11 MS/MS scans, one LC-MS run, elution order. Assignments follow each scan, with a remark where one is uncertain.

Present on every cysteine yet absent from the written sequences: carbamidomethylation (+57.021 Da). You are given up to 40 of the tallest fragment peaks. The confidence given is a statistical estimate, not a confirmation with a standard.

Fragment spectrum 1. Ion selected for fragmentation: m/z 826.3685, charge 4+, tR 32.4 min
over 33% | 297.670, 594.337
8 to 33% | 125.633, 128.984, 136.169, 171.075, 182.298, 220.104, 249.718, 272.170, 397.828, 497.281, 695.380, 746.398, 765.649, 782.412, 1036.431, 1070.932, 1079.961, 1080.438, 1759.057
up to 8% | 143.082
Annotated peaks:
* 272.17 = y2
* 497.28 = y4
* 594.34 = y5
* 297.67 = y5(2+)
* 695.38 = y6
* 782.41 = y7
* 1036.43 = b19(2+)
* 1079.96 = b20(2+)
Possible identities:
1. KLNSSSSSSNSSNEREDFDSTSSSSTPPQPR - 60%
2. none of these - 40%

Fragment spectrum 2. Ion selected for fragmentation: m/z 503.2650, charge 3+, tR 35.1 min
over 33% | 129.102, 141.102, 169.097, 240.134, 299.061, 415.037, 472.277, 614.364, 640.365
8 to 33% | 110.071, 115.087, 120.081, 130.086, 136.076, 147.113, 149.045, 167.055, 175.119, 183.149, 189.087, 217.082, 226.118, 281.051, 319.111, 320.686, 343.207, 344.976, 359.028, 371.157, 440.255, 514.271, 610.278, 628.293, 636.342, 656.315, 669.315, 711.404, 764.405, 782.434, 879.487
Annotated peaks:
* 147.11 = y1
* 472.28 = y4
* 640.37 = y6
* 320.69 = y6(2+)
* 711.40 = y7
* 782.43 = y8
* 879.49 = y9
* 217.08 = b2
* 628.29 = b7
* 129.10 = y1-H2O
* 130.09 = y1-NH3
* 371.16 = b4-H2O
* 610.28 = b7-H2O
* 189.09 = a2
* 240.13 = int(APA)
Possible identities:
1. SETAPAAPAAPAPVEK via the M+1 peak - 90%
Calculated mass: 1505.7726 Da | Backbone bonds with an ion: 7 of 15

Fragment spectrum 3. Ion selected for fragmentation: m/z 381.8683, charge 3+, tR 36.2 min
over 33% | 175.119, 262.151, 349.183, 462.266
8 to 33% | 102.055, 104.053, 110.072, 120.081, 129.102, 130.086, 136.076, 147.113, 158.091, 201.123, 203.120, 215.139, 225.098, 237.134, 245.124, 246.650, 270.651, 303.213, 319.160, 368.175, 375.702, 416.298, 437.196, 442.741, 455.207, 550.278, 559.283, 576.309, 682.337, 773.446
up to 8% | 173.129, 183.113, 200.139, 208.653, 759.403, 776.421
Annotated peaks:
* 175.12 = y1
* 262.15 = y2
* 349.18 = y3
* 462.27 = y4
* 576.31 = y5
* 776.42 = y7
* 368.18 = b3
* 455.21 = b4
* 682.34 = b6
* 158.09 = y1-NH3
* 245.12 = y2-NH3
* 559.28 = y5-NH3
* 759.40 = y7-NH3
* 437.20 = b4-H2O
* 550.28 = b5-H2O
* 203.12 = a2
* 173.13 = int(SI-CO)
* 183.11 = int(SI-H2O)
* 201.12 = int(SI)
* 225.10 = int(HS)
* 237.13 = int(VH)
* 104.05 = imm M
* 110.07 = imm H
Possible identities:
1. MVHSINLSSR - 99%
Calculated mass: 1142.5866 Da | Precursor mass error: -3.1 ppm | Backbone bonds with an ion: 7 of 9

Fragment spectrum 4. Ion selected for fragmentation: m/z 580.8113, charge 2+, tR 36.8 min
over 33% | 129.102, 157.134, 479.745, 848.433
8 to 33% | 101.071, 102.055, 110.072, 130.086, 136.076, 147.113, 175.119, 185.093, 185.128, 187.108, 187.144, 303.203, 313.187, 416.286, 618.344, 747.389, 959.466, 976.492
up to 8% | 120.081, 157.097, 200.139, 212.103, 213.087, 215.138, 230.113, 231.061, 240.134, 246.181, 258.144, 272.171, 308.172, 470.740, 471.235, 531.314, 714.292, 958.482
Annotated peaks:
* 147.11 = y1
* 246.18 = y2
* 303.20 = y3
* 416.29 = y4
* 531.31 = y5
* 618.34 = y6
* 747.39 = y7
* 848.43 = y8
* 976.49 = y9
* 185.13 = b2
* 313.19 = b3
* 129.10 = y1-H2O
* 130.09 = y1-NH3
* 958.48 = y9-H2O
* 959.47 = y9-NH3
* 479.75 = y9-H2O(2+)
* 157.13 = a2
* 157.10 = int(GV)
* 212.10 = int(QT-H2O)
* 230.11 = int(QT)
* 101.07 = imm Q
* 102.06 = imm E
Possible identities:
1. AIQTESDLGVK - 99%
Calculated mass: 1159.6085 Da | Precursor mass error: -0.4 ppm | Backbone bonds with an ion: 9 of 10

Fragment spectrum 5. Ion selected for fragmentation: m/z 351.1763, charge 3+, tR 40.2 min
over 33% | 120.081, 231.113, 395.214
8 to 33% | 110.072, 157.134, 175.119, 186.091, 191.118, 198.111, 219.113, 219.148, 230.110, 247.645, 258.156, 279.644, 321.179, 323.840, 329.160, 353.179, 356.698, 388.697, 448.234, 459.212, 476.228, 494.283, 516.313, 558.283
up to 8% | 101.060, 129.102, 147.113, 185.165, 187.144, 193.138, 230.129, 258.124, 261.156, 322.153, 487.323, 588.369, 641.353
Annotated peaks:
* 175.12 = y1
* 322.15 = y2
* 459.21 = y3
* 230.11 = y3(2+)
* 558.28 = y4
* 279.64 = y4(2+)
* 353.18 = y5(2+)
* 388.70 = y6(2+)
* 258.16 = y2-CH4SO
* 395.21 = y3-CH4SO
* 198.11 = y3-CH4SO(2+)
* 494.28 = y4-CH4SO
* 247.65 = y4-CH4SO(2+)
* 641.35 = y5-CH4SO
* 321.18 = y5-CH4SO(2+)
* 356.70 = y6-CH4SO(2+)
* 258.12 = b2-H2O
* 329.16 = b3-H2O
* 476.23 = b4-H2O
* 191.12 = int(FA-CO)
* 219.11 = int(FA)
* 110.07 = imm H
* 120.08 = imm F
Possible identities:
1. QFAFVHM[Oxidation]R - 99%
Calculated mass: 1050.5069 Da | Precursor mass error: +0.1 ppm | Backbone bonds with an ion: 6 of 7

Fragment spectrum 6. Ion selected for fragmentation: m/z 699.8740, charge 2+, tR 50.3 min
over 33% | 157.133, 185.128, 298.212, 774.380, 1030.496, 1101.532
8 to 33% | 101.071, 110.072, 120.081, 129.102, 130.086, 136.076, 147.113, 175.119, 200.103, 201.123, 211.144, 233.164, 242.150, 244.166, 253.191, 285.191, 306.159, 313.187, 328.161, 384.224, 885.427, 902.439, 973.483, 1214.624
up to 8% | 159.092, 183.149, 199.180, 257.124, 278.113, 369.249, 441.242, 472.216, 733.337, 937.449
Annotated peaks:
* 175.12 = y1
* 306.16 = y2
* 774.38 = y6
* 902.44 = y7
* 973.48 = y8
* 1030.50 = y9
* 1101.53 = y10
* 1214.62 = y11
* 185.13 = b2
* 298.21 = b3
* 369.25 = b4
* 157.13 = a2
* 183.15 = int(PI-CO)
* 200.10 = int(AQ)
* 211.14 = int(PI)
* 242.15 = int(LAG)
* 257.12 = int(GAQ)
* 313.19 = int(LAGA)
* 328.16 = int(AGAQ)
* 101.07 = imm Q
Possible identities:
1. AILAGAQPIEEMR - 99%
Calculated mass: 1397.7337 Da | Precursor mass error: -0.2 ppm | Backbone bonds with an ion: 8 of 12

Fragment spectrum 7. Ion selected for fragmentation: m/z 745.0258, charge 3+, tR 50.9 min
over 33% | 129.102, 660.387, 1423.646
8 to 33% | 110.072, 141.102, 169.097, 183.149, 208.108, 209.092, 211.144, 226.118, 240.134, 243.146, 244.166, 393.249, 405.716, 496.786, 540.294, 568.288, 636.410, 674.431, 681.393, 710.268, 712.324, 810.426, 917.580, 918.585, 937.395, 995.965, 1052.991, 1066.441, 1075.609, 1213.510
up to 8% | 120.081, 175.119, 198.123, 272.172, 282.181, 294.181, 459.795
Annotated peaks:
* 175.12 = y1
* 710.27 = y5
* 937.40 = y8
* 1066.44 = y9
* 1213.51 = y10
* 1423.65 = y12
* 712.32 = y12(2+)
* 995.97 = y17(2+)
* 1052.99 = y18(2+)
* 243.15 = b2
* 810.43 = b7
* 405.72 = b7(2+)
* 226.12 = b2-NH3
* 568.29 = int(PVSFH)
* 110.07 = imm H
* 120.08 = imm F
Possible identities:
1. KNPVSFHPLFEGGLCQSCR - 90%
Calculated mass: 2232.0568 Da | Precursor mass error: -0.6 ppm | Backbone bonds with an ion: 8 of 18

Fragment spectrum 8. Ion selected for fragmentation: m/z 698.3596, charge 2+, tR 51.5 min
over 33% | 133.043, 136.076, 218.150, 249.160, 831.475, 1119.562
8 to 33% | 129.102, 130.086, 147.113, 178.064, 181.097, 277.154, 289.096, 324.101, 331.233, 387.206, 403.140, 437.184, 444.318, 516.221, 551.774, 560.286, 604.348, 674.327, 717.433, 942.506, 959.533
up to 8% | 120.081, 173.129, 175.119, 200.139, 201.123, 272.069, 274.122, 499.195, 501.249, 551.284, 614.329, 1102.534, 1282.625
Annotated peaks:
* 147.11 = y1
* 218.15 = y2
* 331.23 = y3
* 444.32 = y4
* 604.35 = y5
* 717.43 = y6
* 831.48 = y7
* 959.53 = y8
* 1119.56 = y9
* 560.29 = y9(2+)
* 1282.63 = y10
* 277.15 = b2
* 437.18 = b3
* 129.10 = y1-H2O
* 130.09 = y1-NH3
* 200.14 = y2-H2O
* 201.12 = y2-NH3
* 942.51 = y8-NH3
* 1102.53 = y9-NH3
* 551.77 = y9-NH3(2+)
* 249.16 = a2
* 274.12 = int(LC)
* 289.10 = int(CQ)
* 324.10 = int(YC)
* 387.21 = int(LCL)
* 403.14 = int(CQN)
* 501.25 = int(NLCL)
* 516.22 = int(CQNL)
* 133.04 = imm C(cam)
* 136.08 = imm Y
Possible identities:
1. IYCQNLCLLAK - 99%
Calculated mass: 1394.7050 Da | Precursor mass error: -0.3 ppm | Backbone bonds with an ion: 10 of 10

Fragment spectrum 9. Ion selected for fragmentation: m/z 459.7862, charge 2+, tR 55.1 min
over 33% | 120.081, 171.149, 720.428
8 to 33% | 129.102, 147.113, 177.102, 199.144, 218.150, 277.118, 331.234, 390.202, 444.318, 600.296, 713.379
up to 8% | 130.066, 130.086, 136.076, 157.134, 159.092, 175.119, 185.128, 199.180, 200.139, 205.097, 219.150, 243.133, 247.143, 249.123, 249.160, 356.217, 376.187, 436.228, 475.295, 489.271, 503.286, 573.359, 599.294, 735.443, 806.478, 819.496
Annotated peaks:
* 147.11 = y1
* 218.15 = y2
* 331.23 = y3
* 444.32 = y4
* 573.36 = y5
* 720.43 = y6
* 819.50 = y7
* 199.14 = b2
* 129.10 = y1-H2O
* 130.09 = y1-NH3
* 200.14 = y2-H2O
* 171.15 = a2
* 157.13 = int(IA-CO)
* 185.13 = int(IA)
* 219.15 = int(VF-CO)
* 243.13 = int(EL)
* 247.14 = int(VF)
* 249.12 = int(FE-CO)
* 277.12 = int(FE)
* 356.22 = int(ELI)
* 376.19 = int(VFE)
* 390.20 = int(FEL)
* 489.27 = int(VFEL)
* 503.29 = int(FELI)
* 120.08 = imm F
Possible identities:
1. VVFELIAK - 99%
Calculated mass: 917.5586 Da | Precursor mass error: -0.8 ppm | Backbone bonds with an ion: 7 of 7

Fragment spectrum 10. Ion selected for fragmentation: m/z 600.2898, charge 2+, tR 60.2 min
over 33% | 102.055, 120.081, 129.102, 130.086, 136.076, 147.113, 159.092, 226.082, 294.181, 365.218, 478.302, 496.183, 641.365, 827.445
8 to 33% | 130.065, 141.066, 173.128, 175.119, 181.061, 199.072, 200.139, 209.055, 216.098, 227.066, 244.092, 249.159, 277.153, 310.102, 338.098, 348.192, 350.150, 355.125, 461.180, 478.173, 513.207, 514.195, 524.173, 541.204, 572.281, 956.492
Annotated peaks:
* 147.11 = y1
* 294.18 = y2
* 365.22 = y3
* 478.30 = y4
* 641.37 = y5
* 827.45 = y6
* 956.49 = y7
* 244.09 = b2
* 129.10 = y1-H2O
* 130.09 = y1-NH3
* 277.15 = y2-NH3
* 348.19 = y3-NH3
* 226.08 = b2-H2O
* 227.07 = b2-NH3
* 355.13 = b3-H2O
* 541.20 = b4-H2O
* 102.06 = a1
* 216.10 = a2
* 350.15 = int(WY)
* 120.08 = imm F
* 136.08 = imm Y
* 159.09 = imm W
Possible identities:
1. ENEWYLAFK - 99%
Calculated mass: 1198.5659 Da | Precursor mass error: -0.7 ppm | Backbone bonds with an ion: 7 of 8

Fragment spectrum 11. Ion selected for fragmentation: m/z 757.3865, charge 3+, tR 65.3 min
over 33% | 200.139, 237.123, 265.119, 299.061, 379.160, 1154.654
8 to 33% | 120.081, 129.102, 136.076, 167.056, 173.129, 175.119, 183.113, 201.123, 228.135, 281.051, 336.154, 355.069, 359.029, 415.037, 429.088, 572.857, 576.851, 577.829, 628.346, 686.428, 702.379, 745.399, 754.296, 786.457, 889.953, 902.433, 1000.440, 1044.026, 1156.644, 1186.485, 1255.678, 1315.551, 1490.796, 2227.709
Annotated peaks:
* 686.43 = y6
* 1154.65 = y10
* 577.83 = y10(2+)
* 1255.68 = y11
* 628.35 = y11(2+)
* 745.40 = y13(2+)
* 889.95 = y16(2+)
* 265.12 = b2
* 379.16 = b3
* 129.10 = y1-H2O
* 200.14 = y3-NH3(2+)
* 237.12 = a2
* 173.13 = int(IS-CO)
* 183.11 = int(IS-H2O)
* 201.12 = int(IS)
* 228.14 = int(NI)
* 336.15 = int(SFT)
* 120.08 = imm F
* 136.08 = imm Y
Possible identities:
1. TYNISAMSFTPEELAQALRK - 90%
Calculated mass: 2269.1413 Da | Precursor mass error: -1.6 ppm | Backbone bonds with an ion: 7 of 19

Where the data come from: Species sampled: Mus musculus. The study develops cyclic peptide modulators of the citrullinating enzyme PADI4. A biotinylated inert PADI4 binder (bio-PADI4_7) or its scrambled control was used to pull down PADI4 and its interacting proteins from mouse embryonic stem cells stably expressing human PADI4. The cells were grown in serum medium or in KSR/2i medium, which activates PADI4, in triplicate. Sample details: strain: E14 mouse embryonic stem cells; material: cell lysate; genotype: stable expression of human PADI4; extract: cyclic peptide pull-down. The proteins had been digested by trypsin. Recorded with HCD fragmentation (instrument: Q Exactive).